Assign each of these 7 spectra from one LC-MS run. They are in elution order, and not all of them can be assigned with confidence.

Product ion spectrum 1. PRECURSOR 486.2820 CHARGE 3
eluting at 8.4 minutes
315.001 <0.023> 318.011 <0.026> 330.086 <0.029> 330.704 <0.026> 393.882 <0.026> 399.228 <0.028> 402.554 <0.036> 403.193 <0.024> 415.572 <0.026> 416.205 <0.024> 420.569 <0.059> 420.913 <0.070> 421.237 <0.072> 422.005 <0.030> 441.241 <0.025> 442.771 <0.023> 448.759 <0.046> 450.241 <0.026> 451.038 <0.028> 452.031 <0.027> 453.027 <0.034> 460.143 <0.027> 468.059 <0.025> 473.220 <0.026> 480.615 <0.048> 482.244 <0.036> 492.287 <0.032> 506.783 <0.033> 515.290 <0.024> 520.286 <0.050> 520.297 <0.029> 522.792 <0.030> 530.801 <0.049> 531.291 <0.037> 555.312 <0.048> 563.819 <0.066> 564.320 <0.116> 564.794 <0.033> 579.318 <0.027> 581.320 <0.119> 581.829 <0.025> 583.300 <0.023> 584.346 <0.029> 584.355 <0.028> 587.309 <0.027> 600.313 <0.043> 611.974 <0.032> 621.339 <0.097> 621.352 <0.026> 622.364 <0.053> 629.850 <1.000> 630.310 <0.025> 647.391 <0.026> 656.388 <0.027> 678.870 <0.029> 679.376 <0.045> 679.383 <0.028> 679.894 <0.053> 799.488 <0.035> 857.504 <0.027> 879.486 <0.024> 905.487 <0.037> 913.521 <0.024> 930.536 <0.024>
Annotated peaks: y6 = 600.313; y9 +GKK = 913.521; y10(2+) +F = 530.801; y11(2+) +T = 581.320; y12(2+) +P = 629.850; y13(2+) +V = 679.383; y12-NH3(2+) = 621.339; int(PTFGK) = 531.291
Ranked matches:
1) VVPTFGKKKGPNAN (90%)
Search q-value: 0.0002 | Taxon: Mus musculus

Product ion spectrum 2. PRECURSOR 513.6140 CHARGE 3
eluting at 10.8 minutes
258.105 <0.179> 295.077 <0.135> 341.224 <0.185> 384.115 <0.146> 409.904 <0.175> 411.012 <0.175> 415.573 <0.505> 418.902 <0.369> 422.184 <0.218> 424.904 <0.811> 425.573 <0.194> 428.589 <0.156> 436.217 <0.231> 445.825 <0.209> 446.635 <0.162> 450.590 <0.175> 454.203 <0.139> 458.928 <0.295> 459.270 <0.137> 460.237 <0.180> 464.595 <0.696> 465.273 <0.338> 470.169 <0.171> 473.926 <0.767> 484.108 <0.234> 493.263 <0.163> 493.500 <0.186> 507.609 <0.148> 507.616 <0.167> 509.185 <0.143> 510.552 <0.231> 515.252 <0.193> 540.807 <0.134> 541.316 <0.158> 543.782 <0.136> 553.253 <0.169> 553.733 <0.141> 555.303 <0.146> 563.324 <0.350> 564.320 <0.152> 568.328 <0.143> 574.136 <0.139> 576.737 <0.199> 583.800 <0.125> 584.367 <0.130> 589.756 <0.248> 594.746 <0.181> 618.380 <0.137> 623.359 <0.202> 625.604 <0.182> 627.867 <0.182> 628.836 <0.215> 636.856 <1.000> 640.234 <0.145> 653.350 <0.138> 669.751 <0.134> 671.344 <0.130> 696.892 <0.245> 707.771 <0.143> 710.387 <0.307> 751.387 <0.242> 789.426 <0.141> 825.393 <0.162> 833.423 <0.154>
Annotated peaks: b7 = 789.426; b8(2+) +K = 459.270; b10(2+) +AH = 563.324; b11(2+) +F = 636.856; b12(2+) +F = 710.387; parent-H2O(3+) = 507.609
Ranked matches:
1) AVRNGKYKAHFFT (90%)
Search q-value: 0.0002 | Taxon: Mus musculus

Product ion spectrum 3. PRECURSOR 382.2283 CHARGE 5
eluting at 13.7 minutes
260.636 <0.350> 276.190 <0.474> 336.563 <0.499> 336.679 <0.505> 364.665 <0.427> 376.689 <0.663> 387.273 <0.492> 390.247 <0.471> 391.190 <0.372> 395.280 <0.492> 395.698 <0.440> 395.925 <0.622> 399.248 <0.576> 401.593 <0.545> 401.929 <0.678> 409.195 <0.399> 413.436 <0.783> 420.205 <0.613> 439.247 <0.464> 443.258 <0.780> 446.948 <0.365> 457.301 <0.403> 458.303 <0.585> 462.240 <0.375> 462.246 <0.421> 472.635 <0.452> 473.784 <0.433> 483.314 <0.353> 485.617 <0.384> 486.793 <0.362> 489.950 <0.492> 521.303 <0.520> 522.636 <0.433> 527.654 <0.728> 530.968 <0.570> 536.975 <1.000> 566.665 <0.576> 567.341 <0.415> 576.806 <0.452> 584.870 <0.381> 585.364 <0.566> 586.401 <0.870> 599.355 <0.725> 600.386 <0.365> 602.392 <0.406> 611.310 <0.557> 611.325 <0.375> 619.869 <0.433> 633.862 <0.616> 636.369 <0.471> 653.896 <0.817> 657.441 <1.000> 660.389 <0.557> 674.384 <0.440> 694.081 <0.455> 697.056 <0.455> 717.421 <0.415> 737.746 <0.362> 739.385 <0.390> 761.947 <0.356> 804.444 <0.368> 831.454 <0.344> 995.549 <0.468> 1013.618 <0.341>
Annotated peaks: y3 +LVR = 387.273; y4 +A = 458.303; y5 +K = 586.401; y6 +A = 657.441; y11(2+) = 584.870; y11(3+) = 390.247; y13(2+) +QH = 717.421; y15(2+) +SS = 804.444; b7 = 739.385; parent(3+) = 636.369
Ranked matches:
1) LSVSSQHRGQGIAKALVR (90%)
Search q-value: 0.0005

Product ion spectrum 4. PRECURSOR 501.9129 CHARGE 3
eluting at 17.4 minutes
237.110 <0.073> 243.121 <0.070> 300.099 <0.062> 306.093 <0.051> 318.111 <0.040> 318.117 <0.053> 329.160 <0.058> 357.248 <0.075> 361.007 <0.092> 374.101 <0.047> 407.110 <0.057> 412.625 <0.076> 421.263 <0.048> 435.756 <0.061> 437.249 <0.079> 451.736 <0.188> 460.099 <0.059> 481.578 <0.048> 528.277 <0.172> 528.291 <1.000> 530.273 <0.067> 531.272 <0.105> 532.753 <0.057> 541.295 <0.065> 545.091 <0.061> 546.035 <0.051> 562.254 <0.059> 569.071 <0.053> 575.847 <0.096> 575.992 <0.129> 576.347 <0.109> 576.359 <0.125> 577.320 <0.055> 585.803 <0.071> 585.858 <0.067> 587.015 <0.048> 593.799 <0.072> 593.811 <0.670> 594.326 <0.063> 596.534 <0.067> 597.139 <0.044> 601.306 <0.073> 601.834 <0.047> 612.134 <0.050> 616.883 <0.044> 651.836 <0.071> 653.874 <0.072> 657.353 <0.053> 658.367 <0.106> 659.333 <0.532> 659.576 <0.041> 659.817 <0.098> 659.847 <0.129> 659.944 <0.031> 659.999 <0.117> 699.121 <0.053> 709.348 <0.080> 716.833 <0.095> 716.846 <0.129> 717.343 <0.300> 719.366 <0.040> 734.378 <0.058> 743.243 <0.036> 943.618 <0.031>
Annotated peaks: y5 = 530.273; y6 +A = 601.306; y8(2+) +LR = 435.756; y10(2+) +GQ = 528.291; y11(2+) +M = 593.811; y12(2+) +M = 659.333; y13(2+) +D = 716.846; b3 +ADM = 318.111; y3-NH3 = 329.160; b3-H2O = 300.099
Ranked matches:
1) ADMMGQLRAPSNGR (99%)
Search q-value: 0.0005 | Taxon: Mus musculus

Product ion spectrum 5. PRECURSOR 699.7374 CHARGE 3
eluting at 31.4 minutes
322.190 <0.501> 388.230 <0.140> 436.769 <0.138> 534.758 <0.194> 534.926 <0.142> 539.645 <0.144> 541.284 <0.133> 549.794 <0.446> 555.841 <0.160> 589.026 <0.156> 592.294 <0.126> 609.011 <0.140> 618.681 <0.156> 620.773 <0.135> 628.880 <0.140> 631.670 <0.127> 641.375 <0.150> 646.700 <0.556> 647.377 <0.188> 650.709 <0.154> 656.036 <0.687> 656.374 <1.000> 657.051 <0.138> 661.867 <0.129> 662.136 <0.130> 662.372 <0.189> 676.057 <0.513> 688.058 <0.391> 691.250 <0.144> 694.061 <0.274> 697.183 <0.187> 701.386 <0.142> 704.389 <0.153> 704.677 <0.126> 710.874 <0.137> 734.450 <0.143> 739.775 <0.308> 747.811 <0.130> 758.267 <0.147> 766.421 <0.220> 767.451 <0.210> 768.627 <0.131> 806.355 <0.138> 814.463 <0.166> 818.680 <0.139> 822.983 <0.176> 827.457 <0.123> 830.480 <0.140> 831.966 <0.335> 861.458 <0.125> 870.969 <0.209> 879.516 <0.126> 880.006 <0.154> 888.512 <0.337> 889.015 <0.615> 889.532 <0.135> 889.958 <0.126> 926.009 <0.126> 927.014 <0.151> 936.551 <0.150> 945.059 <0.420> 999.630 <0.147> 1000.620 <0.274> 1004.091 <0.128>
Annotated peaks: y9 = 999.630; y13(2+) = 767.451; y14(2+) +E = 831.966; y15(2+) +I = 888.512; y16(2+) +L = 945.059; y17(3+) +H = 676.057; b3 +AHL = 322.190; b9(2+) = 549.794; b11(2+) +PK = 662.372; b16(2+) = 927.014; y10-NH3(2+) = 555.841; y11-H2O(2+) = 628.880; y15-H2O(2+) = 879.516; y15-NH3(2+) = 880.006; y16-NH3(2+) = 936.551; b9-NH3(2+) = 541.284; b12-NH3(2+) = 710.874; b15-H2O(2+) = 861.458; parent-NH3(3+) = 694.061; y15(2+)+i = 889.015
Ranked matches:
1) AHLIEKMFQPKNSKSLLL (90%)
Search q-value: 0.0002 | Taxon: Mus musculus

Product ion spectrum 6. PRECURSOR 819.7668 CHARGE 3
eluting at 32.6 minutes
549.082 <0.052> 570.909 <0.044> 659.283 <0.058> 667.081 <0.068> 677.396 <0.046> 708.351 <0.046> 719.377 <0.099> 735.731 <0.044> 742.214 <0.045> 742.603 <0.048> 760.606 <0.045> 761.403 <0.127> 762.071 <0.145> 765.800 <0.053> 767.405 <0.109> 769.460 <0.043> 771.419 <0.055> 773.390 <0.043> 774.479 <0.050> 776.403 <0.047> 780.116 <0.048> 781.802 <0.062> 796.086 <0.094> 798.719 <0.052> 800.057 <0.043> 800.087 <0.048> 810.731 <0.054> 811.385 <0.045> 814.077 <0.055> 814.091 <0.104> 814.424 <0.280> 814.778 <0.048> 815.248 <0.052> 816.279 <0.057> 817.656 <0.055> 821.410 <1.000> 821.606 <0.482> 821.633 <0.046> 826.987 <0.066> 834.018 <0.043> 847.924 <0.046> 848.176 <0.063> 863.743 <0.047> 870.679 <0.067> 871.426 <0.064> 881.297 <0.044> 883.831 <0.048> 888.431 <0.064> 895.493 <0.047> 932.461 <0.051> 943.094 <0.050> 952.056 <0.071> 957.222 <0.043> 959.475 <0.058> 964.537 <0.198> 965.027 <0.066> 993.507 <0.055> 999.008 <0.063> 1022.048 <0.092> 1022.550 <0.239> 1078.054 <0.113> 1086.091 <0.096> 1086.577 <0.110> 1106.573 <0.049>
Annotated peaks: y12(2+) = 677.396; y14(2+) +AL = 769.460; y17(2+) +FEN = 964.537; y18(2+) +D = 1022.048; y21(3+) +SQQ = 796.086; b19(2+) = 1086.091; b6-H2O = 659.283; parent-NH3(3+) = 814.091; parent-NH3(3+)+i = 814.424
Ranked matches:
1) ASQQDFENALNQVKLLKKDPGN (60%)

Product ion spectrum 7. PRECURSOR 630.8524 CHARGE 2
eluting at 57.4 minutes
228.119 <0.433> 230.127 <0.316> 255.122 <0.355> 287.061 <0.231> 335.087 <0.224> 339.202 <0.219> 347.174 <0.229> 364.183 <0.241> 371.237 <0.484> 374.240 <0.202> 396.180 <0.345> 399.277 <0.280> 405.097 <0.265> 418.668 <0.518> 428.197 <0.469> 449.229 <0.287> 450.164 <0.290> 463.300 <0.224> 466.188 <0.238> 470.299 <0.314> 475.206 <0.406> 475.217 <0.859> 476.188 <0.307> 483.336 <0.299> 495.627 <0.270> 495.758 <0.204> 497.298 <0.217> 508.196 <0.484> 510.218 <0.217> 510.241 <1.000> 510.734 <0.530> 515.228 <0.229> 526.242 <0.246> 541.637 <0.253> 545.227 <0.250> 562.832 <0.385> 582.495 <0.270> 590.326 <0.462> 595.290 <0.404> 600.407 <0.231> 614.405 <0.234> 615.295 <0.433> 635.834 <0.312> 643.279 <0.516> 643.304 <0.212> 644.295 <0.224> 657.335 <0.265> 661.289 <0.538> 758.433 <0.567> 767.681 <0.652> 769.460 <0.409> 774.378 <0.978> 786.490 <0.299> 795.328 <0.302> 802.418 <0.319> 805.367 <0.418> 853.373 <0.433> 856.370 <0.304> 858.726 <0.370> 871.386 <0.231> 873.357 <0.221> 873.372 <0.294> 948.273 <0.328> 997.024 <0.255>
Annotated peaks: y3 +KNL = 374.240; y5 +LI = 600.407; y6 +W = 786.490; b4 = 475.217; b5 +W = 661.289; b6 +L = 774.378; y4-NH3 = 470.299; y6-NH3 = 769.460; b5-H2O = 643.279
Ranked matches:
1) (pyro)-QYLSWLIKNL (90%)
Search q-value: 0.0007 | Taxon: Mus musculus

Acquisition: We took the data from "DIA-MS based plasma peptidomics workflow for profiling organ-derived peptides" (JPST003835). In terms of species, the sample is from Mus musculus. Conditions of this sample: material: liver; extract: endogenous peptide extract. Sample preparation did not include digestion with a protease. The mass spectrometer was timsTOF HT.